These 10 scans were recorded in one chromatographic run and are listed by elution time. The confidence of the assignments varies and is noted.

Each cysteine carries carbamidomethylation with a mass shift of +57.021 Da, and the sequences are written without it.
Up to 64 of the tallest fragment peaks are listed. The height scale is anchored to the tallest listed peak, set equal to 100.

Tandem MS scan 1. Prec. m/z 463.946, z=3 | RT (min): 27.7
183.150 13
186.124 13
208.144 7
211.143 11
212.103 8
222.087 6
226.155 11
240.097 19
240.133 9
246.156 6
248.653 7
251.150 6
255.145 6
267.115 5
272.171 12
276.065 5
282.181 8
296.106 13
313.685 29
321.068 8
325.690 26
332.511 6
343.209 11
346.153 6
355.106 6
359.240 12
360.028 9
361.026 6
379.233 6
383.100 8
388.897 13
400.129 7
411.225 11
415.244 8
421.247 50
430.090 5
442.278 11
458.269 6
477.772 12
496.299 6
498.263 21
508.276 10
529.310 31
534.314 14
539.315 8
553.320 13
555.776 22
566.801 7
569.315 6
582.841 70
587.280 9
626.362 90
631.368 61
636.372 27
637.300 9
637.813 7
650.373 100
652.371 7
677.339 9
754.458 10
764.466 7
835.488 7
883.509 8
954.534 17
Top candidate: KPPLAQ(+0.98)KPSVAPR
Confidence: very high
Lower-ranked matches: none
Peak identities: y6 = 626.362, y11^2+ = 582.841, y12^2+ = 631.368, y12^3+ = 421.247, y5 = 529.310, y6^2+ = 313.685, b6 = 636.372, y9 = 954.534, y10^2+ = 534.314, y11^3+ = 388.897, internal PL-28 = 183.150, y9^2+ = 477.772, y2 = 272.171, y3 = 343.209, internal PLAQ(+0.98) = 411.225, internal PL = 211.143, y4 = 442.278, b2 = 226.155, y7 = 754.458, internal PPLAQ(+0.98) = 508.276, internal PLAQ(+0.98)K = 539.315, internal PLA = 282.181, b7 = 764.466, b2-18 = 208.144, precursor-17^3+ = 458.269, internal PPLA = 379.233, y2-17 = 255.145

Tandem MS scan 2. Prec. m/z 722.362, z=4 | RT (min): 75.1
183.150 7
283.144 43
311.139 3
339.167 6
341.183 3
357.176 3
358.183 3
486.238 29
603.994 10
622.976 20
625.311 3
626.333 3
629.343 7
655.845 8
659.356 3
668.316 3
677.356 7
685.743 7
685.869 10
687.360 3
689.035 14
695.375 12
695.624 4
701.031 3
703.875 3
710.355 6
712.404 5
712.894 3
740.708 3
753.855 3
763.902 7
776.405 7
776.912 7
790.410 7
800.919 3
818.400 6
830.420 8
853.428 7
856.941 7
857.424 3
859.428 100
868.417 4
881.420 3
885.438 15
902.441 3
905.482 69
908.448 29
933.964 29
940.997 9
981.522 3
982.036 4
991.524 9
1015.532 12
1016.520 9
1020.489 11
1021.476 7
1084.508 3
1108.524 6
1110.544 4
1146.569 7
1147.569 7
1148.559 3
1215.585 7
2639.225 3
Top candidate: YFSNRPGPTPGCQ(+0.98)LPRPNCPVETLK
Confidence: moderate
Lower-ranked matches: YFSNRPGPTPGCQLPRPN(+0.98)CPVETLK (very low)
Peak identities, assuming the first: y23^3+ = 859.428, a2 = 283.144, y24^3+ = 908.448, y16^2+ = 933.964, y16^3+ = 622.976, y15^2+ = 885.438, b9 = 1020.489, y11^2+ = 655.845, y22^3+ = 830.420, y13^2+ = 776.912, y12-17^2+ = 703.875, b2 = 311.139, internal SNR = 358.183, b5 = 668.316

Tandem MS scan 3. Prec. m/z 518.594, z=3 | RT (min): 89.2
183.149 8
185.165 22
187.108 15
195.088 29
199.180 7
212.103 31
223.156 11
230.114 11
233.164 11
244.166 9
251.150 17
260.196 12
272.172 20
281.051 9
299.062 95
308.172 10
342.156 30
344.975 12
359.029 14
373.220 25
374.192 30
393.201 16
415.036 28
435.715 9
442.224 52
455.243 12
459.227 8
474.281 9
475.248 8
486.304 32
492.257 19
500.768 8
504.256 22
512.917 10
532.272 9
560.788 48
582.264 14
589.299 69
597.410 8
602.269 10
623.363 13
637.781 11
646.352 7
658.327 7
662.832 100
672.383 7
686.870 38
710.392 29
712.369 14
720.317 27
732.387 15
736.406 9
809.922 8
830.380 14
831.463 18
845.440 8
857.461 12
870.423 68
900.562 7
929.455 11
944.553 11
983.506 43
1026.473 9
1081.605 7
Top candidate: (+43.01)-SVFGHICSHLTPR
Confidence: very high
Lower-ranked matches: none
Peak identities: y11^2+ = 662.832, y10^2+ = 589.299, y7 = 870.423, y11^3+ = 442.224, y9^2+ = 560.788, y8 = 983.506, y4 = 486.304, b2-18 = 212.103, internal FGH = 342.156, internal GH = 195.088, y6 = 710.392, y3 = 373.220, y2 = 272.172, y8^2+ = 492.257, internal HI = 251.150, y10^3+ = 393.201, y12^2+ = 712.369, y5 = 623.363, internal FGHI = 455.243, internal HI-28 = 223.156, b2 = 230.114, internal GHI = 308.172, precursor-17^3+ = 512.917, y7^2+ = 435.715, y12^3+ = 475.248

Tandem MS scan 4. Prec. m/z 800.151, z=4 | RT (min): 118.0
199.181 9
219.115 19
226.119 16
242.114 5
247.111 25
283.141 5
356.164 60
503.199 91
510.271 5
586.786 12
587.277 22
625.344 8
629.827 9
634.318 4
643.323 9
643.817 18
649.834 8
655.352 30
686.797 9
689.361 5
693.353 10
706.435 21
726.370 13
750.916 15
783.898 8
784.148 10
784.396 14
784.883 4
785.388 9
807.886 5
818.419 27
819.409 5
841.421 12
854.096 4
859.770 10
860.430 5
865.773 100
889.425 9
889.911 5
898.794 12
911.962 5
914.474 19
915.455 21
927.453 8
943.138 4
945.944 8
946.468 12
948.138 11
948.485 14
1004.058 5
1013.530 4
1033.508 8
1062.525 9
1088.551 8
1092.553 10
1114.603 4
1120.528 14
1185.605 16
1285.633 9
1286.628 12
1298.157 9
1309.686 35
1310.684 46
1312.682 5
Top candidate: CIVMVPQWGTHQ(+0.98)TVHLPGQLPQHEYLK
Confidence: moderate
Lower-ranked matches: CIVMVPQWGTHQTVHLPGQLPQ(+0.98)HEYLK (very low); CIVMVPQWGTHQTVHLPGQ(+0.98)LPQHEYLK (very low)
Peak identities, assuming the first: y22^3+ = 865.773, y11 isotope = 1310.684, y11 = 1309.686, y11^2+ = 655.352, y7 = 914.474, y20^2+ = 1185.605, y23^3+ = 898.794, y19^2+ = 1092.553, y22^2+ = 1298.157, internal PGQ = 283.141, y5 = 689.361, y17^2+ = 1013.530

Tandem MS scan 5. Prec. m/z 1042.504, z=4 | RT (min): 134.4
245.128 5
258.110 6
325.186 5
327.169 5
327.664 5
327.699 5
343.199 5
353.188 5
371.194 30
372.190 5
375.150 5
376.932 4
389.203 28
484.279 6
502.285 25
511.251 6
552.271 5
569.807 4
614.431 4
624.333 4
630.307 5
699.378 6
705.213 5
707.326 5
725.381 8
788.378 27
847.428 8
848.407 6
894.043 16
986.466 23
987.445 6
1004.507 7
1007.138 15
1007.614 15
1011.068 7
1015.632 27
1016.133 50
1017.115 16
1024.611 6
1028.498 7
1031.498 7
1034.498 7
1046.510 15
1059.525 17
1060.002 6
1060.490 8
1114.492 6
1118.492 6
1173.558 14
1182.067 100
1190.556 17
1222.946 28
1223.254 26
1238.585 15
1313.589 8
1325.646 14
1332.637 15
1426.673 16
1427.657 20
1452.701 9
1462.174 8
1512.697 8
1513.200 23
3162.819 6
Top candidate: TSSLIPTQTTITAGMGMLPFFPNQHIAGQAGPGHSN(+0.98)TQEK
Confidence: low
Lower-ranked matches: TSSLIPTQTTITAGMGMLPFFPNQHIAGQAGPGHSNTQ(+0.98)EK (very low)
Peak identities, assuming the first: y22^2+ = 1182.067, b4-18 = 371.194, b4 = 389.203, y22^3+ = 788.378, b5 = 502.285, y19^2+ = 986.466, y29^2+ isotope = 1513.200, y27^2+ = 1426.673, y25^2+ = 1332.637, y23^2+ = 1238.585, y30^3+ = 1046.510, y22-17^2+ = 1173.558, y28^2+ = 1462.174, y29^2+ = 1512.697, b3-18 = 258.110, y20^2+ = 1060.002, b5-18 = 484.279, internal PTQ = 327.169, internal ITAG = 343.199, y6 = 707.326, internal PF = 245.128

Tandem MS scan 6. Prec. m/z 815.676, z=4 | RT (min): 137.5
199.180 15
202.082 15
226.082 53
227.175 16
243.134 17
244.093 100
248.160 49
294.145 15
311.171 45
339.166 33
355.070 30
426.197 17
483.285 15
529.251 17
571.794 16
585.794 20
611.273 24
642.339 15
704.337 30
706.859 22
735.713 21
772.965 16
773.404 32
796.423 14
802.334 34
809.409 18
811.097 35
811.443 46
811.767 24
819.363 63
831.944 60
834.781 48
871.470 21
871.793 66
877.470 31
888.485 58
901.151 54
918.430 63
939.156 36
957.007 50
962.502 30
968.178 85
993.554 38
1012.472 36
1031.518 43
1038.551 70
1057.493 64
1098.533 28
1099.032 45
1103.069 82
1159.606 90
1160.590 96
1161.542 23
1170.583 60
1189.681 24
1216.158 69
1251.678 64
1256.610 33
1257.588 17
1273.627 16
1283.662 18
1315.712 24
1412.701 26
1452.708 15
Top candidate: ENISNAQALLEYHLSYLQEVEQLRLER picked at isotope +1
Confidence: low
Lower-ranked matches: ENISNAQ(+0.98)ALLEYHLSYLQEVEQLRLER (very low); ENISN(+0.98)AQALLEYHLSYLQEVEQLRLER (very low)
Peak identities, assuming the first: b2 = 244.093, y18^2+ = 1159.606, y24^3+ = 968.178, y17^2+ = 1103.069, y16^2+ = 1038.551, y19^2+ = 1216.158, y20^2+ = 1251.678, y13^2+ = 831.944, y14^2+ = 888.485, y22^3+ = 901.151, b2-18 = 226.082, y15^2+ = 957.007, y20^3+ = 834.781, y23^3+ = 939.156, y19^3+ = 811.097, b3-18 = 339.166, y18^3+ = 773.404, y21^3+ = 877.470, b24-18^2+ = 1412.701, y21^2+ = 1315.712, b6-18 = 611.273, y17^3+ = 735.713, b4-18 = 426.197, internal LE = 243.134, internal LL = 227.175, internal LL-28 = 199.180, internal SN = 202.082

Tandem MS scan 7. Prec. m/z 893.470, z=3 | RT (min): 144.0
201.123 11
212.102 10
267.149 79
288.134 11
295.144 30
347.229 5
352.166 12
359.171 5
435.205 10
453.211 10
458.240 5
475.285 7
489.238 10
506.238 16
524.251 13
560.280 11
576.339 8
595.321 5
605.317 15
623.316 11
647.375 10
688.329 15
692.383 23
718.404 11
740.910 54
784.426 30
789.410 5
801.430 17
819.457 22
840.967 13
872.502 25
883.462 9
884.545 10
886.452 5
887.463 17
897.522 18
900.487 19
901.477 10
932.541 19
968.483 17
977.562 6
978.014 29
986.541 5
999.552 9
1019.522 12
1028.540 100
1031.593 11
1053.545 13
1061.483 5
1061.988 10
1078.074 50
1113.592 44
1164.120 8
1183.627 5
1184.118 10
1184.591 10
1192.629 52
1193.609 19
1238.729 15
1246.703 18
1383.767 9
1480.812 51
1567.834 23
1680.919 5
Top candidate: FFGTAVTCLLSPHSQVLTAATQSLK picked at isotope +1
Confidence: high
Lower-ranked matches: none
Peak identities: a2 = 267.149, y14^2+ = 740.910, y14 = 1480.812, y15^2+ = 784.426, b2 = 295.144, y13^2+ = 692.383, y15 = 1567.834, y8 = 819.457, y9 = 932.541, y17^2+ = 897.522, y12 = 1246.703, precursor-17^3+ = 887.463, b5-18 = 506.238, b6-18 = 605.317, b5 = 524.251, y16^2+ = 840.967, b3 = 352.166, y19-17^2+ = 1019.522, b6 = 623.316, y10 = 1031.593, y7 = 718.404, internal VT = 201.123, y6 = 647.375, b4-18 = 435.205, b4 = 453.211, y23-17^2+ isotope = 1184.118, y13 = 1383.767, y5 = 576.339, y4 = 475.285, y3 = 347.229, y23-17^2+ = 1183.627, a6 = 595.321, y16 = 1680.919

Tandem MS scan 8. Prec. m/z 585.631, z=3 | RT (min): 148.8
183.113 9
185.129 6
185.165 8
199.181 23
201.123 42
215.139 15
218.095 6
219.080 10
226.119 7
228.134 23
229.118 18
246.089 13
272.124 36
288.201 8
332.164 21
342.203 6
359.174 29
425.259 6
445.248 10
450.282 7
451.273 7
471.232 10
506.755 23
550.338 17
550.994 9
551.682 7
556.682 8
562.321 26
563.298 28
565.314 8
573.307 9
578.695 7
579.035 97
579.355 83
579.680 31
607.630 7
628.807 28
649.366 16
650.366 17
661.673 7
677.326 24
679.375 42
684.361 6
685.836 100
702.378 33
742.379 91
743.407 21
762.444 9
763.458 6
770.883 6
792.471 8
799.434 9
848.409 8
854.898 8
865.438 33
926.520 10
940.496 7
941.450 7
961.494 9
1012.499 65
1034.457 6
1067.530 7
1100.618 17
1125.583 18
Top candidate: (+43.01)-DIINMLFYHDRFK
Confidence: very high
Lower-ranked matches: none
Peak identities: y10^2+ = 685.836, y11^2+ = 742.379, y7 = 1012.499, b2 = 272.124, y6 = 865.438, internal INM = 359.174, y8^2+ = 563.298, y9^2+ = 628.807, y10-17^2+ = 677.326, y7^2+ = 506.755, y8 = 1125.583, y4 = 565.314, y6-17 = 848.409, y3 = 450.282, y5-18 = 684.361

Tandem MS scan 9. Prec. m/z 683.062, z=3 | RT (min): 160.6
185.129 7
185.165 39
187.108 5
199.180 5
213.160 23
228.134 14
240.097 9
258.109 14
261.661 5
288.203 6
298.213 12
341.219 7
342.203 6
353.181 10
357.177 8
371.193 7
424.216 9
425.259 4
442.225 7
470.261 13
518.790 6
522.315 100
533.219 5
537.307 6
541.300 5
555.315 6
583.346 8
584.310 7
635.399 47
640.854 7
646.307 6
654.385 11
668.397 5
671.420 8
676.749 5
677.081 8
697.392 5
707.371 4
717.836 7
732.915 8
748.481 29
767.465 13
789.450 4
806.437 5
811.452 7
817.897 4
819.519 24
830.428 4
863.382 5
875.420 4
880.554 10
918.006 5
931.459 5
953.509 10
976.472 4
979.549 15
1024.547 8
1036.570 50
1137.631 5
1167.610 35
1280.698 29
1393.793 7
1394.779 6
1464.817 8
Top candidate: IVQQ(+0.98)IAILMGCAILPHLR
Confidence: low
Lower-ranked matches: IVQ(+0.98)QIAILMGCAILPHLR (low)
Peak identities, assuming the first: y4 = 522.315, y9 = 1036.570, y5 = 635.399, a2 = 185.165, y10 = 1167.610, y11 = 1280.698, y6 = 748.481, y7 = 819.519, b2 = 213.160, y8 = 979.549, internal VQ = 228.134, internal QQ(+0.98) = 258.109, b4 = 470.261, b7 = 767.465, internal IAI = 298.213, b6 = 654.385, b8 = 880.554, internal VQQ(+0.98) = 357.177, y13 = 1464.817, y13^2+ = 732.915, b5 = 583.346, y10^2+ = 584.310, b3 = 341.219, internal IA = 185.129, y11^2+ = 640.854, internal QQ(+0.98)I = 371.193, y12 = 1393.793, y9^2+ = 518.790, y2 = 288.203, y12^2+ = 697.392, y16^2+ = 918.006, y4^2+ = 261.661, y3 = 425.259, y14^2+ = 789.450

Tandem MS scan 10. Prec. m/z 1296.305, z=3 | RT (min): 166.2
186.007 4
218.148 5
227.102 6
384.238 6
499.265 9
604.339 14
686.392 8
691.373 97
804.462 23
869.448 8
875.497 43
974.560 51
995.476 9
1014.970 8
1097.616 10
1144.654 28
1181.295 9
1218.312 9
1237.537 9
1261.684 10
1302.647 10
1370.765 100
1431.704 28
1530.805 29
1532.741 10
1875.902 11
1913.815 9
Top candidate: FHLTPLSYETLEFASGFASEQ(+0.98)CPEGIVAISTNTLR
Confidence: moderate
Lower-ranked matches: FHLTPLSYETLEFASGFASEQCPEGIVAISTNTLR picked at isotope +1 (very low)
Peak identities, assuming the first: y13 = 1370.765, y6 = 691.373, y9 = 974.560, y8 = 875.497, y14 = 1530.805, y11 = 1144.654, b12 = 1431.704, y7 = 804.462, y5 = 604.339, y17 = 1875.902, b4 = 499.265, internal PE = 227.102

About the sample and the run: Material from Homo sapiens was analysed. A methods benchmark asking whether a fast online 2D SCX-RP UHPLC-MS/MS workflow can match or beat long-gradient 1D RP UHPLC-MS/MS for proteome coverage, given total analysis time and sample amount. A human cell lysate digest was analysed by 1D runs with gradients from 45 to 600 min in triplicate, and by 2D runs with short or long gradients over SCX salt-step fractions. The sample: run type: fraction series; material: cell lysate tryptic digest; method: 2D SCX-RP UHPLC-MS/MS, long gradients; fraction: SCX 500 mM salt step. The enzyme used for digestion was trypsin. Fragmentation type: HCD.